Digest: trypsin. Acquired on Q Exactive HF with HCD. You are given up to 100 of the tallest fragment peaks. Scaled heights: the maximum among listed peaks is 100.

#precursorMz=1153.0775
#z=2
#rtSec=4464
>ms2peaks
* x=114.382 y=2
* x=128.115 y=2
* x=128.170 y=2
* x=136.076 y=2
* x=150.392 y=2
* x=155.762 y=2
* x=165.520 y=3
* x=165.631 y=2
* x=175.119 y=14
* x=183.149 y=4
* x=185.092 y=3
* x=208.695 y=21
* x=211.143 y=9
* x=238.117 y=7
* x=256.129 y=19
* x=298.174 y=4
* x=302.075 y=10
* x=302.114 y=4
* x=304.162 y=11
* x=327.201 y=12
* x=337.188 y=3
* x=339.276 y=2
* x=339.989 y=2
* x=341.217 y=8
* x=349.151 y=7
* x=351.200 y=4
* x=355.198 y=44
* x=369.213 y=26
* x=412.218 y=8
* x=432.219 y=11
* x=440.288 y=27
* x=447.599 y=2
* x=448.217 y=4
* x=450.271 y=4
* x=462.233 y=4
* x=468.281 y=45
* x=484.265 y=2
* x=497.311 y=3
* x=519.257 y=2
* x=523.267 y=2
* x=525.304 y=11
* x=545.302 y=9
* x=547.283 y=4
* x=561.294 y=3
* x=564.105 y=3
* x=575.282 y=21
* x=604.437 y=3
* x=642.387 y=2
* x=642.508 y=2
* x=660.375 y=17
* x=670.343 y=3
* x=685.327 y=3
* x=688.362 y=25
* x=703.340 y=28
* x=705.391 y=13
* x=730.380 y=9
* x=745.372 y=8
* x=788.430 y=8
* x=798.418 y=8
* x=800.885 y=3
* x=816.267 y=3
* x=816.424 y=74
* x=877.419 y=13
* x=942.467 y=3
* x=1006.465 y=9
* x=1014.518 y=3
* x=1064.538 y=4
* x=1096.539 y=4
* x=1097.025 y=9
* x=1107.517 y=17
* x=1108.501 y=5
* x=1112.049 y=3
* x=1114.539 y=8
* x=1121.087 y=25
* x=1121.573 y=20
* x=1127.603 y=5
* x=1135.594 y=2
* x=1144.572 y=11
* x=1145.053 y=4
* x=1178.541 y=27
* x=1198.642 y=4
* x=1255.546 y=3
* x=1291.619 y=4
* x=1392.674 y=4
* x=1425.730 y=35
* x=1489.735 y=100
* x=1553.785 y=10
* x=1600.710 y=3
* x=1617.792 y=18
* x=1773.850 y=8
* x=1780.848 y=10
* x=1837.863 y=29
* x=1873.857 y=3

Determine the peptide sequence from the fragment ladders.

Taking the precursor at m/z 1153.0775 with its charge of 2+, we get a neutral mass of 2304.140 Da.

Stepping through the y ions from the C-terminus, beginning from water plus a proton (19.018):
y1 175.119: +156.101 = R
y2 304.162: +129.043 = E
y3 432.219: +128.057 = Q
y4 545.302: +113.083 = L/I
y6 730.380: +185.078 = a gap that could be A + N, or G + Q
y7 877.419: +147.039 = M(+15.99)
y8 1006.465: +129.046 = E
y9 1107.517: +101.052 = T
y10 1178.541: +71.024 = A
y11 1291.619: +113.078 = L/I
y12 1392.674: +101.055 = T
y13 1489.735: +97.061 = P
y14 1617.792: +128.057 = Q
y15 1780.848: +163.056 = Y
y16 1837.863: +57.015 = G
From the last y ion to the intact peptide (MH+): 467.28 = a gap, left open

b series, N-terminal end first, starting from the mass of a proton (1.007):
b2 211.143: +210.136 = a gap that could be L/I + P
b3 298.174: +87.031 = S
b4 369.213: +71.039 = A
b5 468.281: +99.068 = V
b6 525.304: +57.023 = G
b7 688.362: +163.058 = Y
b8 816.424: +128.062 = Q
b10 1014.518: +198.094 = a gap that could be P + T
b11 1127.603: +113.085 = L/I
b12 1198.642: +71.039 = A

Reading, N- to C-terminus: [210.136 Da]SAVGYQPTLATEM(+15.99)[185.078 Da]LQER (unresolved stretches are given as masses). I and L are not distinguished.

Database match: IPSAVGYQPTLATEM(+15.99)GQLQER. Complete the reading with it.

- IP: calculated 210.137, observed 210.136
- GQ: calculated 185.080, observed 185.078
Calculated mass 2304.142 Da; observed 2304.140 Da.

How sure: 99%
Interpreted peaks:
136.076	Imm-Y
175.119	y1
183.149	a2
185.092	int(PS)
211.143	b2
238.117	int(PSA-H2O)
256.129	int(PSA)
298.174	b3
304.162	y2
341.217	a4
349.151	int(GYQ)
351.200	b4-H2O
355.198	int(PSAV)
369.213	b4
412.218	int(PSAVG)
432.219	y3
440.288	a5
448.217	int(VGYQ)
450.271	b5-H2O
468.281	b5
497.311	a6
525.304	b6
545.302	y4
575.282	int(PSAVGY)
660.375	a7
670.343	b7-H2O
688.362	b7
730.380	y6
745.372	y13^2+
788.430	a8
798.418	b8-H2O
800.885	y14-NH3^2+
816.424	b8
877.419	y7
942.467	y8-CH4SO
1006.465	y8
1014.518	b10
1064.538	y20-CH4SO^2+
1096.539	y20^2+
1107.517	y9
1127.603	b11
1144.572	p-NH3^2+
1178.541	y10
1198.642	b12
1291.619	y11
1392.674	y12
1425.730	y13-CH4SO
1489.735	y13
1553.785	y14-CH4SO
1617.792	y14
1780.848	y15
1837.863	y16